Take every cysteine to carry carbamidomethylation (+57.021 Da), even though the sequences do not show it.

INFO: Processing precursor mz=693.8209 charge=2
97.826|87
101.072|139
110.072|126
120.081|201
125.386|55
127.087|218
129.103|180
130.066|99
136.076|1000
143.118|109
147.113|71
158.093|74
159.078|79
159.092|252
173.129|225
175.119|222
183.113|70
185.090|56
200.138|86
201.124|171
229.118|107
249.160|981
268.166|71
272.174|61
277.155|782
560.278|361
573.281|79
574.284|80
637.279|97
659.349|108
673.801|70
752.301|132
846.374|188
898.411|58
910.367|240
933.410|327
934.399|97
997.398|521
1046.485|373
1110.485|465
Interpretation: LYLSSADWM(+15.99)ER (almost certain)
PTMs: oxidation on M9 | Molecular formula: C61H91N15O20S | Calculated mass: 1385.6286 Da | Mass error: -0.9 ppm | Measured neutral mass: 1385.627 Da | Order taken from the database: L1-Y2, S5-A6, W8-E10
Explained peaks: 175.119: y(1) | 637.279: y(4) | 752.301: y(5) | 910.367: y(7) | 997.398: y(8) | 1110.485: y(9) | 277.155: b(2) | 158.093: y(1)-NH3 | 846.374: y(7)-CH4SO | 933.410: y(8)-CH4SO | 1046.485: y(9)-CH4SO | 249.160: a(2) | 173.129: int. LS-CO | 183.113: int. LS-H2O | 201.124: int. LS | 136.076: imm. Y | 159.092: imm. W

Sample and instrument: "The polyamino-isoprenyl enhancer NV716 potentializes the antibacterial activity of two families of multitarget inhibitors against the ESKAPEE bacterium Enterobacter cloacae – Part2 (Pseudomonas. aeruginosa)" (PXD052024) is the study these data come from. The analysed material came from Pseudomonas aeruginosa BWHPSA046. Sample conditions: strain: PAO1; material: total cell lysate; extract: streptavidin enrichment of desthiobiotin-clicked proteins. The enzyme used for digestion was trypsin. MS instrument: Q Exactive Plus. Fragment peaks have been charge-reduced to 1+ wherever their charge could be determined.